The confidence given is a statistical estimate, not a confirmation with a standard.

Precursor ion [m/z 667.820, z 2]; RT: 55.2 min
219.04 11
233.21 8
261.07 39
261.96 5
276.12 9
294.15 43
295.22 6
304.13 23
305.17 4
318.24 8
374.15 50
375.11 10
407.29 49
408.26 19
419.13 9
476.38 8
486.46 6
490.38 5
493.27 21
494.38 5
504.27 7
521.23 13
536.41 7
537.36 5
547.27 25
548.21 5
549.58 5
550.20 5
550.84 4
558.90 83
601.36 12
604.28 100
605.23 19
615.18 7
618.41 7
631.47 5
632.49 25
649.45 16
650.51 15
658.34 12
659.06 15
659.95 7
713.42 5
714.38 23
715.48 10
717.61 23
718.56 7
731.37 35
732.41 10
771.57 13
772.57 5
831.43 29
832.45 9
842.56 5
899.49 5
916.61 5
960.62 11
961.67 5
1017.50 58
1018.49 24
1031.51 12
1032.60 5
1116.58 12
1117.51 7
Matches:
1. AFVGENLGGADER (confidence 0.99)
Modified residues: none | Bonds covered: 10 of 12 | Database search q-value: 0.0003 | Organism: Thermaerobacillus caldiproteolyticus | Measured neutral mass: 1333.625 Da | Residues whose order the peaks leave open: G4-E5, E12-R13
Explained peaks: 219.04 b_2; 304.13 y_2; 318.24 b_3; 407.29 y_8-H2O^2+; 419.13 y_3; 490.38 y_4; 504.27 b_5; 547.27 y_5; 548.21 y_5 isotope; 558.90 y_11^2+; 601.36 b_6-NH3; 604.28 y_6; 605.23 y_6 isotope; 618.41 b_6; 632.49 y_12^2+; 659.06 parent-H2O^2+; 713.42 b_7-H2O; 714.38 b_7-NH3; 715.48 b_7-NH3 isotope; 731.37 b_7; 732.41 b_7 isotope; 831.43 y_8; 832.45 y_8 isotope; 899.49 b_10-NH3; 916.61 b_10; 1017.50 y_10; 1018.49 y_10 isotope; 1031.51 b_11; 1032.60 b_11 isotope; 1116.58 y_11; 1117.51 y_11 isotope

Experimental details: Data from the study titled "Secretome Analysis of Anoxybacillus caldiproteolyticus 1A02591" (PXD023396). Organism of origin: Thermaerobacillus caldiproteolyticus. Digestion: trypsin. For these measurements the instrument was LTQ Orbitrap Elite and fragmentation was done by CID. The fragment scans are low resolution (about ±0.5 m/z).